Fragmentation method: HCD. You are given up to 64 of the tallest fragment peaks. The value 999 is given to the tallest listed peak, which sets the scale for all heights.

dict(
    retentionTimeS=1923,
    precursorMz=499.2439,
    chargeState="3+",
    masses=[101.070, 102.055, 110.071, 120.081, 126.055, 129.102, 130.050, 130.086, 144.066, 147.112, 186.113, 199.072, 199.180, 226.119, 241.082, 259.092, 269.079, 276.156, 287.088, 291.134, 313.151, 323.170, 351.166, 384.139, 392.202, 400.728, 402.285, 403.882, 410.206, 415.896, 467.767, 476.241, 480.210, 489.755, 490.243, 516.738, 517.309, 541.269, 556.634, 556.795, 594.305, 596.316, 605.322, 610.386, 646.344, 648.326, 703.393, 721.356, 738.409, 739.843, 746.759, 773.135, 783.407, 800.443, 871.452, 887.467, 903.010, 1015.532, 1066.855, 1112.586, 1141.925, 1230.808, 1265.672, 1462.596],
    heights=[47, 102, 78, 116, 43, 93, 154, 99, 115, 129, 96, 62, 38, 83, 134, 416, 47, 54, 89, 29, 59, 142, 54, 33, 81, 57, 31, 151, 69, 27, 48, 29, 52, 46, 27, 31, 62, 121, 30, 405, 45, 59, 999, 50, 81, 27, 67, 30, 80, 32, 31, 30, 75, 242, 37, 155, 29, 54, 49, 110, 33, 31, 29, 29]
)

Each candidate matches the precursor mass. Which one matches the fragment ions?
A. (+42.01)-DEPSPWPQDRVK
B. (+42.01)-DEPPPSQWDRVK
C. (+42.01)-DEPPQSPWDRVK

The answer is C, (+42.01)-DEPPQSPWDRVK.

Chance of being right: 0.99
Peak annotations: 101.070 is Q immonium, 102.055 is E immonium, 129.102 is y1-18, 130.050 is a1, 130.086 is y1-17, 147.112 is y1, 226.119 is internal PQ, 259.092 is a2, 269.079 is b2-18, 287.088 is b2, 313.151 is internal PQS, 323.170 is internal PPQ, 384.139 is b3, 400.728 is y6(2+), 402.285 is y3, 403.882 is y10(3+), 410.206 is internal PPQS, 517.309 is y4, 556.795 is y9(2+), 596.316 is y10-18(2+), 605.322 is y10(2+), 703.393 is y5, 783.407 is y6-17, 800.443 is y6, 887.467 is y7, 1015.532 is y8, 1112.586 is y9